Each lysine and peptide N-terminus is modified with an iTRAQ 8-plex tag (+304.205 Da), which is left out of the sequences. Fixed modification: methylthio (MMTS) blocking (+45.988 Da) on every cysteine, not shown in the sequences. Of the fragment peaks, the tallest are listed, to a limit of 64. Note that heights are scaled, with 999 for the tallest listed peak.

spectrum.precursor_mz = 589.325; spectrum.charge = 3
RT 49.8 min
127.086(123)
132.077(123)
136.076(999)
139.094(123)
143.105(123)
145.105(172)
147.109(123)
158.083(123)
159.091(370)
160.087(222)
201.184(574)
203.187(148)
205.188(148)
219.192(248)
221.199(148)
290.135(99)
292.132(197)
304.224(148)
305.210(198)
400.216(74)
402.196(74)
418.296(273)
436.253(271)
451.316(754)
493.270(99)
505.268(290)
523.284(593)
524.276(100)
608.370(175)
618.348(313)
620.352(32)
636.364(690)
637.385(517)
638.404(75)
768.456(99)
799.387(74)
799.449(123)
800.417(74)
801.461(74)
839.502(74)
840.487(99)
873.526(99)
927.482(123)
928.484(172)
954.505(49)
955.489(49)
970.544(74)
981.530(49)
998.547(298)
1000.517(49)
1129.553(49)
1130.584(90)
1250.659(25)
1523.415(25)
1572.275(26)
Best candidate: MSIYQAMWK (prob. 0.99)
PTMs: only the fixed ones
Explained intensity: 54%
Organism: Homo sapiens
Stretches of unproven order: Y4-Q5
What each peak is:
127.086(123) unassigned
132.077(123) unassigned
136.076(999) imm(Y)
139.094(123) unassigned
143.105(123) unassigned
145.105(172) unassigned
147.109(123) unassigned
158.083(123) unassigned
159.091(370) imm(W)
160.087(222) unassigned
201.184(574) unassigned
203.187(148) unassigned
205.188(148) unassigned
219.192(248) unassigned
221.199(148) unassigned
290.135(99) unassigned
292.132(197) unassigned
304.224(148) unassigned
305.210(198) intact tag
400.216(74) unassigned
402.196(74) unassigned
418.296(273) unassigned
436.253(271) b1
451.316(754) y1
493.270(99) unassigned
505.268(290) b2-H2O
523.284(593) b2
524.276(100) unassigned
608.370(175) a3
618.348(313) b3-H2O
620.352(32) unassigned
636.364(690) b3
637.385(517) y2
638.404(75) unassigned
768.456(99) unassigned
799.387(74) unassigned
799.449(123) unassigned
800.417(74) unassigned
801.461(74) unassigned
839.502(74) unassigned
840.487(99) unassigned
873.526(99) unassigned
927.482(123) b5
928.484(172) unassigned
954.505(49) unassigned
955.489(49) unassigned
970.544(74) unassigned
981.530(49) unassigned
998.547(298) b6
1000.517(49) unassigned
1129.553(49) b7
1130.584(90) y6
1250.659(25) unassigned
1523.415(25) unassigned
1572.275(26) unassigned

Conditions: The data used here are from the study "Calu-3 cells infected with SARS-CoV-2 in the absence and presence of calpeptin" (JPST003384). This sample is of Homo sapiens origin. Conditions of this sample: strain: Calu-3; material: cells. Proteins were cut into peptides with trypsin. MS used: TripleTOF 5600.